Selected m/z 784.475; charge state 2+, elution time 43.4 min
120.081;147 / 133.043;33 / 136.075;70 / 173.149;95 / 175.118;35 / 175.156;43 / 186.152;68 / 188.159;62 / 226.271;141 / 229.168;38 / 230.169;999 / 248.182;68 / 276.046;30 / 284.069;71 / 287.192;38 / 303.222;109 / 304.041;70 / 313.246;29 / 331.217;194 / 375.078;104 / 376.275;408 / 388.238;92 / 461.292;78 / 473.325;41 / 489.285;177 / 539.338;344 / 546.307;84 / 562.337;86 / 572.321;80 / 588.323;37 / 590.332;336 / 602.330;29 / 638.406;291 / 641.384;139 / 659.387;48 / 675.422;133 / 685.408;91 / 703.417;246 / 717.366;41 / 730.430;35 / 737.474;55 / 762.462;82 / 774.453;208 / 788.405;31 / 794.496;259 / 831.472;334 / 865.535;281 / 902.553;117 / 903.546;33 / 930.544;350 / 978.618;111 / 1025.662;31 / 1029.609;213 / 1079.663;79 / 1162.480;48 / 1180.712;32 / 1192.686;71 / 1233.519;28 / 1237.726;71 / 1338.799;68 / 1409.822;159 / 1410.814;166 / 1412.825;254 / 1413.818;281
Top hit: [TMT6plex]-TGTTIAGVVYK[TMT6plex]
Match confidence: 99%
Runners-up: none in contention
Modified residues: a TMT 6/10/11-plex tag on the N-terminus and a TMT 6/10/11-plex tag on K11
Theoretical neutral mass: 1566.9387 Da
Intensity explained: 68%
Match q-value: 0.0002
Peaks accounted for: [(230.17, "tag ion"), (376.28, "y1"), (930.54, "b8"), (539.34, "y2"), (590.33, "b4"), (831.47, "b7"), (638.41, "y3"), (865.54, "y6"), (794.50, "y5"), (703.42, "b5"), (1029.61, "b9"), (774.45, "b6"), (331.22, "b1"), (489.29, "b3"), (675.42, "a5"), (902.55, "a8"), (978.62, "y7"), (303.22, "a1"), (388.24, "b2"), (685.41, "b5-H2O"), (562.34, "a4"), (572.32, "b4-H2O"), (1079.66, "y8"), (461.29, "a3"), (1237.73, "y10"), (136.08, "Imm-Y"), (737.47, "y4"), (1180.71, "y9")]

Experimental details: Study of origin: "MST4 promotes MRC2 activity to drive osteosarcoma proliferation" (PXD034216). Origin (species): Homo sapiens. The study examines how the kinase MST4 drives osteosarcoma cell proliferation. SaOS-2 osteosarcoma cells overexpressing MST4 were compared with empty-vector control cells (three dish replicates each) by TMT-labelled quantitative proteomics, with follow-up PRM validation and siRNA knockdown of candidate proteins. Protein digestion was performed with trypsin. Instrument = Orbitrap Fusion; fragmentation = HCD.